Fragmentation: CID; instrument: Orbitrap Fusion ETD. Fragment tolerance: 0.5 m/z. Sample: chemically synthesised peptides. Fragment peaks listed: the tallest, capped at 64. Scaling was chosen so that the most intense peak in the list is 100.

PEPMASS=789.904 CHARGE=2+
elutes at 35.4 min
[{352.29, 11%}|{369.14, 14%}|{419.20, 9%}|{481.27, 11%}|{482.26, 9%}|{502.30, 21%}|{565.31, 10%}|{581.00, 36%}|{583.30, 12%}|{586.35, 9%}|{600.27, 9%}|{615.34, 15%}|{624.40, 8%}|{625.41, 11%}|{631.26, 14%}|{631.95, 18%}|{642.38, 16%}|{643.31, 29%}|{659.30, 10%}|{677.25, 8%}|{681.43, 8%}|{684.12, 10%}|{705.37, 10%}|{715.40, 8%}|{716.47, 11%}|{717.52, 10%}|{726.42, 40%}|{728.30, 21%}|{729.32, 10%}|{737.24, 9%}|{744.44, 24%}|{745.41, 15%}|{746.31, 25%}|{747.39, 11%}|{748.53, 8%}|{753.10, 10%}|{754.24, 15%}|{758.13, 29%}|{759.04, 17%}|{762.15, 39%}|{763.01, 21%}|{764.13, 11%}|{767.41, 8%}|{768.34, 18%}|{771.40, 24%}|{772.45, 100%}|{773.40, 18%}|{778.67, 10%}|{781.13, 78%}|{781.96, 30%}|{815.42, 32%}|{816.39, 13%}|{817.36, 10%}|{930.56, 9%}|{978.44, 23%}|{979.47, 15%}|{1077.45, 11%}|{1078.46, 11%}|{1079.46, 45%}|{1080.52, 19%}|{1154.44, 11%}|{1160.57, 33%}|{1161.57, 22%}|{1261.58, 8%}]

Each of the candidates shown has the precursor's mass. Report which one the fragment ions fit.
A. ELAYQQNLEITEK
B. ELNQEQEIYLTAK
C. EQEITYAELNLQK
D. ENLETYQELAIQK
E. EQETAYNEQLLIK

Best fit: C

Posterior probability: 99%
Ions assigned:
mz,ion
502.30,y4
615.34,y5 +L
744.44,y6 +E
815.42,y7 +A
978.44,y8 +Y
1079.46,y9 +T
1077.45,b9
369.14,b3-H2O
583.30,b5-H2O
746.31,b6-H2O
781.13,prec-H2O++
745.41,y6 13C
747.39,b6-H2O 13C
816.39,y7 13C
979.47,y8 13C
1080.52,y9 13C